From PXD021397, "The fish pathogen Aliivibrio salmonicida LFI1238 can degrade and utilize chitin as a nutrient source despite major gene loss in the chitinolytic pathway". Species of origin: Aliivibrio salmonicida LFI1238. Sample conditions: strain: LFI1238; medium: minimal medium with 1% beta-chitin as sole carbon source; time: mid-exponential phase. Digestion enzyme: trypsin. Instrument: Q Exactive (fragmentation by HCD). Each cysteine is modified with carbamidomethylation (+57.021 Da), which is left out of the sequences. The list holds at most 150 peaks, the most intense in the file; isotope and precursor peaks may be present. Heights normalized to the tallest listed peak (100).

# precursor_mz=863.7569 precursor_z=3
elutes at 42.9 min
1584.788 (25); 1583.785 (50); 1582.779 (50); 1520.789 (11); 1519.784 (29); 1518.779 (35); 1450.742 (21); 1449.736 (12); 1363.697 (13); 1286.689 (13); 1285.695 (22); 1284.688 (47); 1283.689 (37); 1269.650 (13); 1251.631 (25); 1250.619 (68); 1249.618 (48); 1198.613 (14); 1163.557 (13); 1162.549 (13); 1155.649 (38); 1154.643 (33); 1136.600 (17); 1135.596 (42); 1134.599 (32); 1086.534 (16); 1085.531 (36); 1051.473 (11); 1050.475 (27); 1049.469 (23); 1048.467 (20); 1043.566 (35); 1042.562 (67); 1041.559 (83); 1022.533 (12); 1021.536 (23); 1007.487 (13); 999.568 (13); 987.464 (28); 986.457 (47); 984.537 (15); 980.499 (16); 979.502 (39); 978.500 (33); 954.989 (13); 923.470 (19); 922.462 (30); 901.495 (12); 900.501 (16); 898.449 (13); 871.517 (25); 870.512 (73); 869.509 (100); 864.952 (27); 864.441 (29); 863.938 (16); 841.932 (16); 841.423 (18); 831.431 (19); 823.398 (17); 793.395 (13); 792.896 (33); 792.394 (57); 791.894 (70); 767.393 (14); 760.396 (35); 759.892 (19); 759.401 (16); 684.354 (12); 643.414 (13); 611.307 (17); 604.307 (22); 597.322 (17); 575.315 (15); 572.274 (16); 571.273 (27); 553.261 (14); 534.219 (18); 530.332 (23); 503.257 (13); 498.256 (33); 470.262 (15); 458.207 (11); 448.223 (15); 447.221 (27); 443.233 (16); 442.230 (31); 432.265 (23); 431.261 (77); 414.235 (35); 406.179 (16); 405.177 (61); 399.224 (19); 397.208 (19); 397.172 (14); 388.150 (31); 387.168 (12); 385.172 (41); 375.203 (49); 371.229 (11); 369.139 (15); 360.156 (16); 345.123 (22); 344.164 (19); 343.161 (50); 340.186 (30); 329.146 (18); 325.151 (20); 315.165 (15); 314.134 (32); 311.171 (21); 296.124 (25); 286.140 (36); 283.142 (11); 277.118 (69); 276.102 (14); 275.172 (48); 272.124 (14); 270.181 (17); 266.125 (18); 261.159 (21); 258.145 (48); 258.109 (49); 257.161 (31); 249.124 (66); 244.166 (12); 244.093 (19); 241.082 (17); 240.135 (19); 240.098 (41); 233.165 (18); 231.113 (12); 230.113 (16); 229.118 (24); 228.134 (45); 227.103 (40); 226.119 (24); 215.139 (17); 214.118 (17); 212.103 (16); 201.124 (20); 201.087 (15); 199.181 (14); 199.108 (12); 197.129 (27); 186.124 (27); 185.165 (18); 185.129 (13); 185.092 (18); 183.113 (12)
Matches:
1. FEQEFLNVPSEALVYTM[Oxidation]KGDQK [99%]
Calculated mass: 2588.2469 Da
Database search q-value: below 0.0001
Protein match: Glycine--tRNA ligase beta subunit (glyS, B6EGT3)
Protein positions: 264-285
Taxon: Aliivibrio salmonicida
Residues the ladder does not order: F1-E2, P9-E11, T16-M17, G19-D20, Q21-K22
Ions assigned:
ion	m/z
y14^2	791.894
b2	277.118
a2	249.124
b3	405.177
y14^2 isotope	792.394
y14	1582.779
y14 isotope	1583.785
int. FLN	375.203
y2-17	258.145
y2	275.172
y8	986.457
int. PSEA	385.172
y9	1085.531
y14-64^2 isotope	760.396
y14-64	1518.779
int. PSEAL	498.256
y14^2 2nd isotope	792.896
int. PSE	314.134
y2-18	257.161
b3-17	388.150
y8-64	922.462
y14-64 isotope	1519.784
y8 isotope	987.464
y4	447.221
y14 2nd isotope	1584.788
int. PSE-18	296.124
y9-64	1021.536
int. NVP	311.171
y14-64^2	759.892
y8-64 isotope	923.470
b4	534.219
y15^2	841.423
y7	823.398
int. PSEALV	597.322
y7-64	759.401
b3 isotope	406.179
y9 isotope	1086.534
y15^2 isotope	841.932
y5	575.315
y4 isotope	448.223
y10	1198.613
y14^2 3rd isotope	793.395
y11	1269.650
b8	1007.487
y16^2	898.449
y17^2	954.989
y9-64 isotope	1022.533
b3-18	387.168
y14-64 2nd isotope	1520.789
Probably co-isolated: GDLGVEIGDPELVGVQK (2+), giving b3 286.140, b4 343.161, y4 431.261, b5 442.230, y5 530.332, b6 571.273, y6 643.414, b7 684.354, y8 869.509, y9 984.537, y10 1041.559, y11 1154.643, y12 1283.689, b15 1450.742